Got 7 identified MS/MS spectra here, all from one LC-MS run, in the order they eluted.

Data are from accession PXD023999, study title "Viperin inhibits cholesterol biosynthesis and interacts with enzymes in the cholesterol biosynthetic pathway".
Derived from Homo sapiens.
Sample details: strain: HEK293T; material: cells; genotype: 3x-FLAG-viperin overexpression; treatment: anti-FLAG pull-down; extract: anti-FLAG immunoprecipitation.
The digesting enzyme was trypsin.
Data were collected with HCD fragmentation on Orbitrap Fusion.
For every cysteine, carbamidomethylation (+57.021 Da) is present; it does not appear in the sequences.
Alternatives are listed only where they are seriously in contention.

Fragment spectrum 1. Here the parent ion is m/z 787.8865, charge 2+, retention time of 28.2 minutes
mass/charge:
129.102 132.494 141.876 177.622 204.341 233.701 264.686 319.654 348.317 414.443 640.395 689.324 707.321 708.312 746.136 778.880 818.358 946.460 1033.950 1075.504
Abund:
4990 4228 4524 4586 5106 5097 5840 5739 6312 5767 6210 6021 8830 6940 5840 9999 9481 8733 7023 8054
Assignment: EKELEKEQEQER, probability 85%
Formula: C64H107N19O27; Explained intensity: 33%; Protein match: Protein PRRC2C (PRRC2C, Q9Y520); Observed mass: 1573.758 Da
Assigned peaks:
689.324: y5
778.880: parent-H2O²⁺
818.358: y6
946.460: y7
1075.504: y8

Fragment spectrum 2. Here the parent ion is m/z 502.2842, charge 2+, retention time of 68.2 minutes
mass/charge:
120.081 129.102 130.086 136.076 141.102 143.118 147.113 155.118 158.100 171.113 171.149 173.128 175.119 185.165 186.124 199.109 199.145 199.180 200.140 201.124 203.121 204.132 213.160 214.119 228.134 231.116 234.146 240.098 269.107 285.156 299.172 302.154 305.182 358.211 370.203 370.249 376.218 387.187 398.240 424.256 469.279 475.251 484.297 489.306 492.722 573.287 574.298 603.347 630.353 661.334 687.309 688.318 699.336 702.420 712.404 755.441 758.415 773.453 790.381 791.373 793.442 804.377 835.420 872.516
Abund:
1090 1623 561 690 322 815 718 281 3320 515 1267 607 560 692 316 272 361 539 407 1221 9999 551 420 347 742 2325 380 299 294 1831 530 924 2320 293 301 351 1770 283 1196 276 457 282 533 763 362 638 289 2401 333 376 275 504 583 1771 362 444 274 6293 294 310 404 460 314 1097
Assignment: MVAVNLATGK, probability 99%
Formula: C43H78N12O13S; Explained intensity: 66%; Protein match: RNA-binding protein 6 (RBM6, P78332); Observed mass: 1002.554 Da
Assigned peaks:
129.102: y1-H2O
130.086: y1-NH3
143.118: int. VA-CO
147.113: y1
171.113: int. VA
186.124: y2-H2O
200.140: int. NL-CO
203.121: a2
204.132: y2
214.119: int. VN
228.134: int. NL
231.116: b2
285.156: int. AVN
299.172: int. NLA
302.154: b3
305.182: y3
358.211: y4-H2O
376.218: y4
398.240: int. AVNL
489.306: y5
603.347: y6
702.420: y7
755.441: y8-H2O
773.453: y8
872.516: y9

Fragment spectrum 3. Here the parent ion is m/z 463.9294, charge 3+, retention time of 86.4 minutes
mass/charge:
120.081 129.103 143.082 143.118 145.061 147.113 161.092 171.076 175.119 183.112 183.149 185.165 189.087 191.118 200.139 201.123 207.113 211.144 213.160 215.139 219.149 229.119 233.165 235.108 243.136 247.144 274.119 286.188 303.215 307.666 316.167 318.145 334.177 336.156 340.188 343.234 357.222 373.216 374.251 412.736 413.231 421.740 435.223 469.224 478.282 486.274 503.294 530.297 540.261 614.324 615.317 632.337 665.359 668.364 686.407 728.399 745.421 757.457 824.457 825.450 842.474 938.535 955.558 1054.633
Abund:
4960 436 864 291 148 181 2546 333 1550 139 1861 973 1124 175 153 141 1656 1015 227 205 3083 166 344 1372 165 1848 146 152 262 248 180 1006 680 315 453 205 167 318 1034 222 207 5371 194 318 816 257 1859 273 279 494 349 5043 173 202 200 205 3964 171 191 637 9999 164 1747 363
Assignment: TSFVLPLEEAKR, probability 99%
Formula: C63H104N16O19; Explained intensity: 92%; Protein match: S-adenosylmethionine-dependent nucleotide dehydratase RSAD2 (RSAD2, Q8WXG1); Observed mass: 1388.766 Da
Assigned peaks:
120.081: immonium F
161.092: a2
171.076: b2-H2O
175.119: y1
183.149: int. LP-CO
185.165: int. VL-CO
189.087: b2
200.139: int. AK
207.113: int. SF-CO
211.144: int. LP
213.160: int. VL
215.139: int. LE-CO
219.149: int. FV-CO
235.108: int. SF
243.136: int. LE
247.144: int. FV
286.188: y2-NH3
303.215: y2
307.666: y5-H2O²⁺
316.167: int. SFV-H2O
318.145: b3-H2O
334.177: int. SFV
336.156: b3
340.188: int. PLE
357.222: y3-NH3
373.216: y6²⁺
374.251: y3
412.736: y7-H2O²⁺
413.231: y7-NH3²⁺
421.740: y7²⁺
435.223: b4
478.282: y8²⁺
503.294: y4
530.297: b5-H2O
614.324: y5-H2O
632.337: y5
668.364: int. PLEEAK
728.399: y6-NH3
745.421: y6
824.457: y7-H2O
825.450: y7-NH3
842.474: y7
938.535: y8-NH3
955.558: y8
1054.633: y9

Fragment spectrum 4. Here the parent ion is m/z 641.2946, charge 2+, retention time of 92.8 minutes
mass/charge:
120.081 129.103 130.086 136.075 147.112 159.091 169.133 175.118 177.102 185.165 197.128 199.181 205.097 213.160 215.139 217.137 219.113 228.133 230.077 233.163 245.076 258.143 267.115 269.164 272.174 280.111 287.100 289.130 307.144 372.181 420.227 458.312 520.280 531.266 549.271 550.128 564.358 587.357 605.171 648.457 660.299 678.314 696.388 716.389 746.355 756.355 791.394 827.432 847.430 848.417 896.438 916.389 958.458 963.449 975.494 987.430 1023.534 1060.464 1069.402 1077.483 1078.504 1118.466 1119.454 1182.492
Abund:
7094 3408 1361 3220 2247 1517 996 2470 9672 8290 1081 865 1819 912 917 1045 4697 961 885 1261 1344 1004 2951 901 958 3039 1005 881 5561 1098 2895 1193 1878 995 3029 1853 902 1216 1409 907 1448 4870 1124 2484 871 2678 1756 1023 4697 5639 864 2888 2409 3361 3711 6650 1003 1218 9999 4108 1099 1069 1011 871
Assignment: GFNDGLEELCK, probability 99%
Formula: C54H84N14O20S; Explained intensity: 40%; Protein match: Exocyst complex component 7 (EXOC7, Q9UPT5); Observed mass: 1280.575 Da
Assigned peaks:
120.081: immonium F
129.103: y1-H2O
130.086: y1-NH3
147.112: y1
177.102: a2
205.097: b2
287.100: int. NDG
289.130: y2-H2O
307.144: y2
420.227: y3
531.266: y4-H2O
549.271: y4
660.299: y5-H2O
678.314: y5
791.394: y6
848.417: y7
963.449: y8
1060.464: y9-NH3
1077.483: y9

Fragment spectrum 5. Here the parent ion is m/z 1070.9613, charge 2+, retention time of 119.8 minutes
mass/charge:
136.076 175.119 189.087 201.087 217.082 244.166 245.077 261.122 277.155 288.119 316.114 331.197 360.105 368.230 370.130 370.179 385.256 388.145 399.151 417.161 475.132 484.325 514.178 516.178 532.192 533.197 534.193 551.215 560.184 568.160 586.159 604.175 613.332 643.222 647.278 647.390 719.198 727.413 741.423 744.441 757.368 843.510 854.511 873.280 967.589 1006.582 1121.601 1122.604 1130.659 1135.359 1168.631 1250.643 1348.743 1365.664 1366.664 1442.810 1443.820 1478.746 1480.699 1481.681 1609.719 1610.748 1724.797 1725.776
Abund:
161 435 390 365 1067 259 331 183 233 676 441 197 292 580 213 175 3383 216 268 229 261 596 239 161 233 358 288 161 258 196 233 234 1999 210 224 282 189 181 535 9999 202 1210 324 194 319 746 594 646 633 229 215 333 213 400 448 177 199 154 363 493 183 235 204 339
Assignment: SEAEDEDDEDYVPYVPLR, probability 99%
Formula: C92H133N21O38; Explained intensity: 72%; Protein match: Probable ATP-dependent RNA helicase DDX41 (DDX41, Q9UJV9); Observed mass: 2139.908 Da
Assigned peaks:
136.076: immonium Y
175.119: y1
189.087: a2
201.087: int. EA
217.082: b2
245.077: int. ED
261.122: int. PY
288.119: b3
316.114: int. AED
360.105: int. DED
368.230: y3-NH3
385.256: y3
399.151: b4-H2O
417.161: b4
475.132: int. DEDD
484.325: y4
514.178: b5-H2O
532.192: b5
643.222: b6-H2O
647.390: y5
727.413: y6-NH3
744.441: y6
843.510: y7
873.280: b8-H2O
1006.582: y8
1121.601: y9
1122.604: y9+i
1135.359: b10
1250.643: y10
1365.664: y11
1366.664: y11+i
1480.699: y12

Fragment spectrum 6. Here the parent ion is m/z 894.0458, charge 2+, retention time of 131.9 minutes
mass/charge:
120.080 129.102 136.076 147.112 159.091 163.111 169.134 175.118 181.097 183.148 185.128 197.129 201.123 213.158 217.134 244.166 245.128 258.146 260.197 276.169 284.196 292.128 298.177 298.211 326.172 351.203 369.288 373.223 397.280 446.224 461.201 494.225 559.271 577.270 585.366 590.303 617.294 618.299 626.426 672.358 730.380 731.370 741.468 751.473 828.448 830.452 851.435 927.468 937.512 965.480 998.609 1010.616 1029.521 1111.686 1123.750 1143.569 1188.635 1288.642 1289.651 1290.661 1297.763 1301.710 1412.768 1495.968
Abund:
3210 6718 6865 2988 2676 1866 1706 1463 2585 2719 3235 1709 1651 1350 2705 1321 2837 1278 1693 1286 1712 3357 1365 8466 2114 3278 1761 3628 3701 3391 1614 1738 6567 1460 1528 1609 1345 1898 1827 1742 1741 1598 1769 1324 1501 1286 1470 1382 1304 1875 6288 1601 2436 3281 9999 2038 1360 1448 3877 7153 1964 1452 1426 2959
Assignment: YQPFKPLSIGGIIILK, probability 90%
Formula: C88H143N19O20; Explained intensity: 30%; Protein match: 26S proteasome non-ATPase regulatory subunit 1 (PSMD1, Q99460); Observed mass: 1786.077 Da
Assigned peaks:
120.080: immonium F
129.102: y1-H2O
136.076: immonium Y
147.112: y1
258.146: int. SIG
260.197: y2
284.196: int. GII
292.128: b2
298.177: int. PLS
373.223: int. PFK
626.426: y12²⁺
1123.750: y11
1188.635: b11
1301.710: b12
1495.968: y14
Apparently also in the isolation window: ALIVVPYAEGVIPDEAK [z=2] - b2 185.128, b3 298.211, b4 397.280, y5 559.271, y6 672.358, y8 828.448, y12 1288.642

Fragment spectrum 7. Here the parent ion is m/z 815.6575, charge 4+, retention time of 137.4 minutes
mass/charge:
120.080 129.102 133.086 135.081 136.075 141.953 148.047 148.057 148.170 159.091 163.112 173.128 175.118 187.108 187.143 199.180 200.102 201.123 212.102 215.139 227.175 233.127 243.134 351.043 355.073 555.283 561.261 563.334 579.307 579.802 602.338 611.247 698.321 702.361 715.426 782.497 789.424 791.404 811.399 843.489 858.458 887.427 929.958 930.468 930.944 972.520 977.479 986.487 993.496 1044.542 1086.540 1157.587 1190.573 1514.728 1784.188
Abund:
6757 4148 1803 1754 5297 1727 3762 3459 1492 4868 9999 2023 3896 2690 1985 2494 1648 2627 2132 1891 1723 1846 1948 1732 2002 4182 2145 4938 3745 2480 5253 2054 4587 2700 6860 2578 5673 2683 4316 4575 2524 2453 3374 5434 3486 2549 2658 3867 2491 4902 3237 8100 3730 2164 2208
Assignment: RGIQFLQEQGMLGTSVEDIAQFLHQEER, probability 90%
Formula: C141H223N41O46S; Explained intensity: 39%; Protein match: Brefeldin A-inhibited guanine nucleotide-exchange protein 2 (ARFGEF2, Q9Y6D5); Observed mass: 3258.601 Da
Assigned peaks:
120.080: immonium F
175.118: y1
561.261: y4
579.307: b10²⁺
602.338: b5
698.321: y5
715.426: b6
811.399: y6
843.489: b7
929.958: y16²⁺
930.468: y16²⁺+i
972.520: b8
977.479: y17-H2O²⁺
986.487: y17²⁺
1086.540: y8
1157.587: b10
1514.728: y12